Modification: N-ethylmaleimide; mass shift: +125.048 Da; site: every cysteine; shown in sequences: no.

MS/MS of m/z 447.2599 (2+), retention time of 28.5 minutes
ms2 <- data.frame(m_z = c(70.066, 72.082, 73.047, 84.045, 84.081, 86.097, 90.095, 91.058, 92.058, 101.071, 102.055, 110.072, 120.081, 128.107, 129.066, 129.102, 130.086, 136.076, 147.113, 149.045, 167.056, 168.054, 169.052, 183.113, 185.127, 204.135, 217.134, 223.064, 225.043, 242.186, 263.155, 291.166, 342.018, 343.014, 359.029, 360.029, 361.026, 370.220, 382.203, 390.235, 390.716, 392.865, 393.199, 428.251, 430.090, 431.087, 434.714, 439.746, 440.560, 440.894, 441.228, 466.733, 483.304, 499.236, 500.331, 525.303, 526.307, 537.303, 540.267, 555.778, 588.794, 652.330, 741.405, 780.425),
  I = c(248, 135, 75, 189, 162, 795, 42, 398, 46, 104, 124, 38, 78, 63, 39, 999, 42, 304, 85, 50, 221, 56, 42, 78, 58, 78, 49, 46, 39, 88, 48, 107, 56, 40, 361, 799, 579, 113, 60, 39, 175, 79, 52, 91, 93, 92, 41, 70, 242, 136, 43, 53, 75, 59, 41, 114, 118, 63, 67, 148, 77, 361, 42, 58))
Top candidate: LKDFVSGK
Probability correct: 0.99
Formula: C41H68N10O12 | Intensity explained: 36% | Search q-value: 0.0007 | Order not shown by the fragments: none
Assigned peaks: y1-H2O 129.102, imm. L/I 86.097, y6 652.330, y7(2+) 390.716, imm. K-NH3 84.081, imm. V 72.082, y3 291.166, b2 242.186, y1 147.113, y2 204.135, imm. F 120.081, y5 537.303, y7-NH3(2+) 382.203, y7 780.425, y1-NH3 130.086, y4 390.235

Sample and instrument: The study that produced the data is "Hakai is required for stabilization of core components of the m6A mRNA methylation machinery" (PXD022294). The sample originates from Drosophila melanogaster. enzyme=trypsin. How were the spectra acquired? On Q Exactive Plus, using HCD.